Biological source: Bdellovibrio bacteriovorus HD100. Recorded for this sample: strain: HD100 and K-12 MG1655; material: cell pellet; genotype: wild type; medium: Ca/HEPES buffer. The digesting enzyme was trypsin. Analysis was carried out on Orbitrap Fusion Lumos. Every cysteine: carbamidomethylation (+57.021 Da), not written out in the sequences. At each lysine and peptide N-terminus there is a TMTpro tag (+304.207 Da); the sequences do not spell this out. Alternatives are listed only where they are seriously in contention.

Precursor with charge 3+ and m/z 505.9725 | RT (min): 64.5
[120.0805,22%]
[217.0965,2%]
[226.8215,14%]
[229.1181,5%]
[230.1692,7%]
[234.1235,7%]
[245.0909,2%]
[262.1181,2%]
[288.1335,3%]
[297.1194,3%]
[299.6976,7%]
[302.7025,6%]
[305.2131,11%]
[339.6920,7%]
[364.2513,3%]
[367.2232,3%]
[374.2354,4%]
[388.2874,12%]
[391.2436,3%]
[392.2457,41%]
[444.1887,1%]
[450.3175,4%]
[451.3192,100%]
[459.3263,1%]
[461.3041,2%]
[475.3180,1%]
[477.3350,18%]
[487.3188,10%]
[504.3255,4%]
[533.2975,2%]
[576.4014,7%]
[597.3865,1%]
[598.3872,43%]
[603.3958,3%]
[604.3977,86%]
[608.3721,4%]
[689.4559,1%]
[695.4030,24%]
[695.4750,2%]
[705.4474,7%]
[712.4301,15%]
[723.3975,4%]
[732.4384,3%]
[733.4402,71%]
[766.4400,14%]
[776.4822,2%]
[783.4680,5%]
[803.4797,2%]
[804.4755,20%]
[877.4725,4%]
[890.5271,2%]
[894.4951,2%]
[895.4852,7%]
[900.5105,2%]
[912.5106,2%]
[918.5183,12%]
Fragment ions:
451.3192 y1
598.3872 y2
299.6976 y2++
712.4301 y3
783.4680 y4
912.5106 y5
392.2457 b1
604.3977 b3
733.4402 b4
804.4755 b5
918.5183 b6
695.4030 y3-NH3
766.4400 y4-NH3
894.4951 y5-H2O
895.4852 y5-NH3
487.3188 b2-H2O
900.5105 b6-H2O
364.2513 a1
477.3350 a2
576.4014 a3
705.4474 a4
776.4822 a5
890.5271 a6
229.1181 int(VE)
234.1235 int(NF-CO)
262.1181 int(NF)
120.0805 imm(F)
305.2131 tag ion
Candidates, best first:
1. SIVEANFK (confidence 0.99)
Modified residues: only the fixed ones
Molecular formula: C57[13C]14H116N12[15N]4O19
Calculated mass: 1514.8954 Da
Error: +0.2 ppm
Share of listed intensity explained: 84%
Backbone bonds with an ion: 6 of 7
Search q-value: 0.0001
Protein's organism: Bdellovibrio bacteriovorus
Order taken from the database: I2-V3